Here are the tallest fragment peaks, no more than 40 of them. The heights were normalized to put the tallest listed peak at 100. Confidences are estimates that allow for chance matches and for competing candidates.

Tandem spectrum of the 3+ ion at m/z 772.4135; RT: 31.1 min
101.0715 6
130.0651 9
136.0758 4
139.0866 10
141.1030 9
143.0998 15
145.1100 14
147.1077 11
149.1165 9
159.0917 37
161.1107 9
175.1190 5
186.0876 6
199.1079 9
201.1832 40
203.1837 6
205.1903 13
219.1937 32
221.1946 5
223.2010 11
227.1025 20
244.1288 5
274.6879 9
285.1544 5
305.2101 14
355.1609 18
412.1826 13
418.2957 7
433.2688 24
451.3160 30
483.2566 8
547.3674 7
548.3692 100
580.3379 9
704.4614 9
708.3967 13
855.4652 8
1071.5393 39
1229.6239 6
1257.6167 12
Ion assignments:
ion	m/z
y1 +K(+304.21)	451.3160
y2 +P	548.3692
y2++	274.6879
y4 +GV	704.4614
b1 +(+304.21)-Q	433.2688
b2 +F	580.3379
b3 +Q	708.3967
b4 +F	855.4652
b6 +TD	1071.5393
b7 +W	1257.6167
a7	1229.6239
int QG	186.0876
int PE-CO	199.1079
int PE	227.1025
int QGV	285.1544
int PEQ	355.1609
int PEQG	412.1826
Imm-Q	101.0715
Imm-W	159.0917
cleaved tag	305.2101
Rank 1: (+304.21)-QFQFTDWPEQGVPK(+304.21)
How sure: 0.99
Modifications: an iTRAQ 8-plex tag on the N-terminus and an iTRAQ 8-plex tag on K14 | Mass error: -0.9 ppm | Share of listed intensity explained: 63% | Bond coverage: 9 of 13 | Neutral mass: 2314.219 Da

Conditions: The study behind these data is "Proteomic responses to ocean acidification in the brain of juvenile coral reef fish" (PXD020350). Sample: Acanthochromis polyacanthus. Recorded for this sample: material: whole brain; time: juvenile, 5 weeks old; extract: protein, tryptic peptides, SCX fractionated; mixed channels: control and elevated CO2 (short-term, long-term, inter-generational) for sensitive and tolerant parental phenotypes. The peptides result from digestion with trypsin. These spectra were measured on Q Exactive HF.